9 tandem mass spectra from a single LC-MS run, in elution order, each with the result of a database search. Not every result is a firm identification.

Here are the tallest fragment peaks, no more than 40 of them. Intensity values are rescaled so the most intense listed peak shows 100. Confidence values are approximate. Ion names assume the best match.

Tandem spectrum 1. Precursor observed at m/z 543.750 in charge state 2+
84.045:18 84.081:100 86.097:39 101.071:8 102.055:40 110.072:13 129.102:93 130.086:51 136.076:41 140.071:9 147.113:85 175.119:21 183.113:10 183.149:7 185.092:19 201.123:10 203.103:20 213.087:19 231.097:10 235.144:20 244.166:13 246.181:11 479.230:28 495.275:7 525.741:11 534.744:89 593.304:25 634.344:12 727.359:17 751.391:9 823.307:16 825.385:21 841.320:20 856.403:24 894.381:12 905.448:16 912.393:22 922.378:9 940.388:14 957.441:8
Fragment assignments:
| m/z | ion |
|---|---|
| 147.113 | y1 |
| 246.181 | y2 |
| 856.403 | y8 |
| 479.230 | y9^2 |
| 231.097 | b2 |
| 841.320 | b8 |
| 940.388 | b9 |
| 129.102 | y1-H2O |
| 130.086 | y1-NH3 |
| 213.087 | b2-H2O |
| 823.307 | b8-H2O |
| 922.378 | b9-H2O |
| 102.055 | a1 |
| 203.103 | a2 |
| 912.393 | a9 |
| 534.744 | precursor-H2O^2 |
| 183.113 | internal VT-H2O |
| 201.123 | internal VT |
| 84.045 | imm E-H2O |
| 84.081 | imm K-NH3 |
Likeliest peptide: ETEGDVTSVK and a sodium ion in place of a proton (+21.982 Da), position not fixed by the fragments, probability 0.40
Precursor neutral mass: 1085.485 Da

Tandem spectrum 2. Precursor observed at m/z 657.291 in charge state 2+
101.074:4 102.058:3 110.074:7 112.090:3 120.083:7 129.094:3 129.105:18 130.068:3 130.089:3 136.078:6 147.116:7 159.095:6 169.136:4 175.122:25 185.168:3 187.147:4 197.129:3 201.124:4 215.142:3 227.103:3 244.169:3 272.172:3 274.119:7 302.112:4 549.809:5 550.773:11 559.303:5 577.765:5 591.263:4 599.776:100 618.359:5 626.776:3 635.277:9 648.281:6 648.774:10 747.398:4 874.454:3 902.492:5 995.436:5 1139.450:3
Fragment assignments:
| m/z | ion |
|---|---|
| 175.122 | y1 |
| 618.359 | y5 |
| 747.398 | y6 |
| 599.776 | y9^2 |
| 302.112 | b2 |
| 1139.450 | b9 |
| 995.436 | y8-NH3 |
| 591.263 | y9-NH3^2 |
| 274.119 | a2 |
| 648.281 | precursor-H2O^2 |
| 648.774 | precursor-NH3^2 |
| 159.095 | imm W |
Likeliest peptide: DWNEELQTTR, carrying a sodium ion in place of a proton (+21.982 Da) at an undetermined site, probability 0.90
Precursor neutral mass: 1312.567 Da

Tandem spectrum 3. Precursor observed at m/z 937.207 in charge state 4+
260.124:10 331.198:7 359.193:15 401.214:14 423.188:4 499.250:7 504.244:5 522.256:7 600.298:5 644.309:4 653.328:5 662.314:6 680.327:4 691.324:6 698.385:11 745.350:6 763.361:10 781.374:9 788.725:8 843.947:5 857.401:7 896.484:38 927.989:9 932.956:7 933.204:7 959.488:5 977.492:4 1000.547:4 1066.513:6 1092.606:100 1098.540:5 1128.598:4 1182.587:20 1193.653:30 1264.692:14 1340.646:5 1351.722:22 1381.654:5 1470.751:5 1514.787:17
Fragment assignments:
| m/z | ion |
|---|---|
| 1000.547 | y8 |
| 1128.598 | y9 |
| 1470.751 | y12 |
| 1098.540 | y18^2 |
| 1182.587 | y20^2 |
| 788.725 | y20^3 |
| 1066.513 | b10 |
| 1381.654 | b13 |
| 691.324 | b13^2 |
Likeliest peptide: SEVEEGHGKLPSMPAAEEMHKNVEQDELQQVIR isolated at M+1, probability 0.60
Precursor neutral mass: 3744.799 Da (M+1 peak)

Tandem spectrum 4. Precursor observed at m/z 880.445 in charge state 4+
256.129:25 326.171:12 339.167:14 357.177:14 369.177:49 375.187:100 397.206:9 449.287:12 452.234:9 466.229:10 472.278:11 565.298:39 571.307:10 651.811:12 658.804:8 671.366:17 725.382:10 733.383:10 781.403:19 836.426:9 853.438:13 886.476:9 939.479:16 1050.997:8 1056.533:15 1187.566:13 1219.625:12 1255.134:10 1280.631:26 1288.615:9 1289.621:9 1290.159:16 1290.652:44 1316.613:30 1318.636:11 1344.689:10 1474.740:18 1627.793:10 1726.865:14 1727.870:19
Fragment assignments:
| m/z | ion |
|---|---|
| 375.187 | y4 |
| 571.307 | y6 |
| 939.479 | y10 |
| 1288.615 | y25^2 |
| 449.287 | b4 |
| 886.476 | b8 |
| 1187.566 | b11 |
| 1316.613 | b12 |
| 658.804 | b12^2 |
| 1627.793 | b15 |
| 1726.865 | b16 |
| 1219.625 | b22^2 |
| 1255.134 | b23^2 |
| 1290.652 | b24^2 |
| 1474.740 | b28^2 |
| 357.177 | y4-H2O |
| 256.129 | internal PAS |
| 326.171 | internal EPV |
| 369.177 | internal EAAP |
| 397.206 | internal PVEA |
| 466.229 | internal PAAEP |
| 565.298 | internal PVEAAP |
| 1727.870 | b16 iso1 |
Likeliest peptide: VLVHPPQDGEDEPTLVQ[+0.9840]KEPVEAAPAAEPVPAST, probability 0.35 / VLVHPPQDGEDEPTLVQKEPVEAAPAAEPVPAST isolated at M+1, probability 0.30
The 1 Da shift has two readings: isotope or deamidation.
Precursor neutral mass: 3517.751 Da

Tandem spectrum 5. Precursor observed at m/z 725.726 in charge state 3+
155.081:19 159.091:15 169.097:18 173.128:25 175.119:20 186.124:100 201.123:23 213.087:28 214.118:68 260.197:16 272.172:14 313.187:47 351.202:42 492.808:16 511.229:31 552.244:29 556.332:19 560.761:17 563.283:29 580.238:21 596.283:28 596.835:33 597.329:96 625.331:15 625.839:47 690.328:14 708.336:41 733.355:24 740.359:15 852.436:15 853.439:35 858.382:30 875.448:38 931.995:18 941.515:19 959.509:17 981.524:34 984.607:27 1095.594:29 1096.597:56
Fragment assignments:
| m/z | ion |
|---|---|
| 260.197 | y2 |
| 984.607 | y9 |
| 492.808 | y9^2 |
| 875.448 | y16^2 |
| 931.995 | y17^2 |
| 981.524 | y18^2 |
| 214.118 | b2 |
| 313.187 | b3 |
| 186.124 | a2 |
Likeliest peptide: NVVLPTETEVAPAKDVTLLK with a potassium ion in place of a proton (+37.956 Da) (unlocalised), probability 0.40
Precursor neutral mass: 2174.156 Da

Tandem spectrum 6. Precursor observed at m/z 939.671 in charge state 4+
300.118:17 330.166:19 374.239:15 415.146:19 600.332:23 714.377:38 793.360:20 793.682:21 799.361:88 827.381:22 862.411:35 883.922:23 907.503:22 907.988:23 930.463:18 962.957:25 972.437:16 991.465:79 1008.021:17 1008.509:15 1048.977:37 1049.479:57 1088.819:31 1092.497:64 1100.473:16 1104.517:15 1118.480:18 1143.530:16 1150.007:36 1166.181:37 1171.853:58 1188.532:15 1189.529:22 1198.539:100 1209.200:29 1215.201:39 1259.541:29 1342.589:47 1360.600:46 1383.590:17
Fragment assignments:
| m/z | ion |
|---|---|
| 374.239 | y3 |
| 600.332 | y5 |
| 714.377 | y6 |
| 1049.479 | y9 |
| 827.381 | y14^2 |
| 883.922 | y15^2 |
| 962.957 | y17^2 |
| 991.465 | y18^2 |
| 1048.977 | y19^2 |
| 1092.497 | y20^2 |
| 1150.007 | y21^2 |
| 1198.539 | y22^2 |
| 799.361 | y22^3 |
| 1171.853 | y32^3 |
| 330.166 | b3 |
| 972.437 | b8 |
| 1188.532 | b10 |
| 1259.541 | b11 |
| 1360.600 | b12 |
| 1189.529 | y22-H2O^2 |
| 1383.590 | y26-H2O^2 |
| 1342.589 | b12-H2O |
| 300.118 | internal PDS |
| 415.146 | internal PDSN[+0.9840] |
Likeliest peptide: IESYLNDHSEATPDSN[+0.9840]GSALGDRFEGYDNPENLK, probability 0.98
From protein: Protein FAM83B (FAM83B, Q5T0W9)
Precursor neutral mass: 3754.655 Da

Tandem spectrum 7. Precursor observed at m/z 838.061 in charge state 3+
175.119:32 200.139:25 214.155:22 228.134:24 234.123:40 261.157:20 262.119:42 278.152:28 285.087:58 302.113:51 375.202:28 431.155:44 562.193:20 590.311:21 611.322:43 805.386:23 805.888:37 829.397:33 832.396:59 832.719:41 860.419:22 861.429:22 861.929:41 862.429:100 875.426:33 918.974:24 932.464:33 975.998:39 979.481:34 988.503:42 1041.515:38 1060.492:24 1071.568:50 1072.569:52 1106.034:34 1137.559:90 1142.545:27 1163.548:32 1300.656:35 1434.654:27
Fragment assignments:
| m/z | ion |
|---|---|
| 278.152 | y2 |
| 611.322 | y5 |
| 1137.559 | y10 |
| 805.386 | y14^2 |
| 861.929 | y15^2 |
| 1041.515 | y18^2 |
| 1106.034 | y19^2 |
| 1163.548 | y20^2 |
| 302.113 | b2 |
| 431.155 | b3 |
| 562.193 | b4 |
| 805.888 | y14^2 iso1 |
Likeliest peptide: WDEMN[+0.9840]ILATYHPADKDYGLMK, probability 0.70 / WDEMNILATYHPADKDYGLMK isolated at M+1, probability 0.10
The 1 Da shift has two readings: isotope or deamidation.
Precursor neutral mass: 2511.161 Da

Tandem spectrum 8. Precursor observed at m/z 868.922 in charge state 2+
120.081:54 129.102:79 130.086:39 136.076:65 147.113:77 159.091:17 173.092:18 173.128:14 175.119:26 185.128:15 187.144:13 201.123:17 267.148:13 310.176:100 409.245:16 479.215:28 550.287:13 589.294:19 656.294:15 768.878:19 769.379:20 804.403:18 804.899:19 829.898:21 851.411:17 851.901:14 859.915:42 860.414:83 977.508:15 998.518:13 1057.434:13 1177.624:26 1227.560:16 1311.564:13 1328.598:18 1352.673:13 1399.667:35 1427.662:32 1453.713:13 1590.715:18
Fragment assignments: no assignments
Likeliest peptide: not identified
Precursor neutral mass: 1735.829 Da

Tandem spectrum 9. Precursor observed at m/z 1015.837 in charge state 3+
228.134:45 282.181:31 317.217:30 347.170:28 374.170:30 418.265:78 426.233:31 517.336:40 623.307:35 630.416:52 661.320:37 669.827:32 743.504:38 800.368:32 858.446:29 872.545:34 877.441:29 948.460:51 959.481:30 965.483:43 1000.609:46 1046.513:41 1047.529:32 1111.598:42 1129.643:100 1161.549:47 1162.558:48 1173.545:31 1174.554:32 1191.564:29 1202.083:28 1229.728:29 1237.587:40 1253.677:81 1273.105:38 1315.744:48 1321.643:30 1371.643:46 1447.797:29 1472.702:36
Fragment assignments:
| m/z | ion |
|---|---|
| 317.217 | y3 |
| 418.265 | y4 |
| 517.336 | y5 |
| 630.416 | y6 |
| 743.504 | y7 |
| 872.545 | y8 |
| 1000.609 | y9 |
| 1129.643 | y10 |
| 1315.744 | y12 |
| 347.170 | b3 |
| 965.483 | b9 |
| 1191.564 | b11 |
| 669.827 | b12^2 |
| 948.460 | b9-NH3 |
| 1174.554 | b11-NH3 |
| 661.320 | b12-NH3^2 |
| 282.181 | internal API |
| 374.170 | internal PEF |
Likeliest peptide: QFAPIHAEAPEFMEMSVEQEILVTGIK isolated at M+1, probability 0.60
Precursor neutral mass: 3044.489 Da (M+1 peak)

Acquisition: Species listed for the study: Homo sapiens and Mus musculus. The digestion used trypsin. Instrument = Q Exactive.